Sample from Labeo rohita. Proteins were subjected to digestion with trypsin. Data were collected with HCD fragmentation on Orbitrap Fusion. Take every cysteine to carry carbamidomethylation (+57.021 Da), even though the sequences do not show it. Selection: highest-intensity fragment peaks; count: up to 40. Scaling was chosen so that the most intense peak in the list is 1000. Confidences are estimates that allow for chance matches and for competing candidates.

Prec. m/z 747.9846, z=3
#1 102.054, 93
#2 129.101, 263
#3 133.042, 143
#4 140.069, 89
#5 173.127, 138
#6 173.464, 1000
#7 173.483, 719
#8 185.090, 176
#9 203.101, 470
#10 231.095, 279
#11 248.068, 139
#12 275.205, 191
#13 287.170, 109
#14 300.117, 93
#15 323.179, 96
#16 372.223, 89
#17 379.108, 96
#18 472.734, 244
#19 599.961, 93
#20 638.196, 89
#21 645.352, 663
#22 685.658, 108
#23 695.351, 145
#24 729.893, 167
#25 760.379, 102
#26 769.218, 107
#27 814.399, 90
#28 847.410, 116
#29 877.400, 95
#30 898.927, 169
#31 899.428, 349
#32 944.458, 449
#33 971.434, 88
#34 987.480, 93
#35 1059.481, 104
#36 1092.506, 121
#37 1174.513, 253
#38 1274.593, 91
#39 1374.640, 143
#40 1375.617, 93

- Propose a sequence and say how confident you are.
  1) TECSCMVTVDDPSDPSADKK: 99%

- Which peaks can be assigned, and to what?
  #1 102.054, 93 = imm(E)
#2 129.101, 263 = y1-H2O
#3 133.042, 143 = imm(C(cam))
#4 140.069, 89 = unassigned
#5 173.127, 138 = unassigned
#6 173.464, 1000 = unassigned
#7 173.483, 719 = unassigned
#8 185.090, 176 = internal PS
#9 203.101, 470 = a2
#10 231.095, 279 = b2
#11 248.068, 139 = internal CS
#12 275.205, 191 = y2
#13 287.170, 109 = unassigned
#14 300.117, 93 = internal DPS
#15 323.179, 96 = y6 2+
#16 372.223, 89 = y3-H2O
#17 379.108, 96 = internal SCM
#18 472.734, 244 = y9 2+
#19 599.961, 93 = unassigned
#20 638.196, 89 = unassigned
#21 645.352, 663 = y6
#22 685.658, 108 = unassigned
#23 695.351, 145 = unassigned
#24 729.893, 167 = unassigned
#25 760.379, 102 = y7
#26 769.218, 107 = b6
#27 814.399, 90 = unassigned
#28 847.410, 116 = y8
#29 877.400, 95 = unassigned
#30 898.927, 169 = unassigned
#31 899.428, 349 = unassigned
#32 944.458, 449 = y9
#33 971.434, 88 = unassigned
#34 987.480, 93 = unassigned
#35 1059.481, 104 = y10
#36 1092.506, 121 = unassigned
#37 1174.513, 253 = y11
#38 1274.593, 91 = unassigned
#39 1374.640, 143 = y13
#40 1375.617, 93 = unassigned

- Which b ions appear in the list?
  b2 and b6.

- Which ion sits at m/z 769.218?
  At m/z 769.218 the ion is b6, which denotes the first 6 residues (TECSCM), charge 1+.

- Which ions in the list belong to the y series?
  y2, y6, y7, y8, y9, y10, y11 and y13.